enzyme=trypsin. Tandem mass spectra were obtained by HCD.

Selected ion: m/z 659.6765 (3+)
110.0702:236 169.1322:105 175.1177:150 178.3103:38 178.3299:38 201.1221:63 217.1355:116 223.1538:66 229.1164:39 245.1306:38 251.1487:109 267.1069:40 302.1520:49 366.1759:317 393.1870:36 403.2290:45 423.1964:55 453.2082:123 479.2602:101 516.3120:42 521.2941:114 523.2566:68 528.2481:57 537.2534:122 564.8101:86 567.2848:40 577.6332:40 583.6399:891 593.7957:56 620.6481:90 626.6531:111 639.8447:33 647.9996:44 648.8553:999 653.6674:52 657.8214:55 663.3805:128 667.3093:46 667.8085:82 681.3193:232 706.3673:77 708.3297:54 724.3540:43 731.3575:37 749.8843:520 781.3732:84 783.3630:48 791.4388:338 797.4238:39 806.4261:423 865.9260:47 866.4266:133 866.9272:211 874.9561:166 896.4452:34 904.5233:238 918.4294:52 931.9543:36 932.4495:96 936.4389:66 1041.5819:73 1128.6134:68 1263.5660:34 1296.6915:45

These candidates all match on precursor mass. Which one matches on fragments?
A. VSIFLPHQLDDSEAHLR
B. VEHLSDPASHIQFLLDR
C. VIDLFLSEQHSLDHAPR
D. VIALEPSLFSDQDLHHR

Candidate B.

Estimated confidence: 99%
Peaks accounted for:
imm(H): 110.0702
y1+: 175.1177
a2+: 201.1221
internal-HL-CO: 223.1538
b2+: 229.1164
internal-HL: 251.1487
internal-EH: 267.1069
b3+: 366.1759
internal-PASH: 393.1870
y3+: 403.2290
internal-HLSD: 453.2082
b4+: 479.2602
y4+: 516.3120
y8++: 521.2941
b10-H2O++: 528.2481
b10++: 537.2534
y9++: 564.8101
y15+++: 583.6399
b11++: 593.7957
y16+++: 626.6531
y11-H2O++: 639.8447
y11++: 648.8553
precursor-H2O+++: 653.6674
b12++: 657.8214
y5+: 663.3805
b6+: 681.3193
y12++: 706.3673
b13++: 731.3575
y13++: 749.8843
y6+: 791.4388
y14-H2O++: 797.4238
y14++: 806.4261
y15++: 874.9561
y7+: 904.5233
b9-H2O+: 918.4294
b9+: 936.4389
y8+: 1041.5819
y9+: 1128.6134
y11+: 1296.6915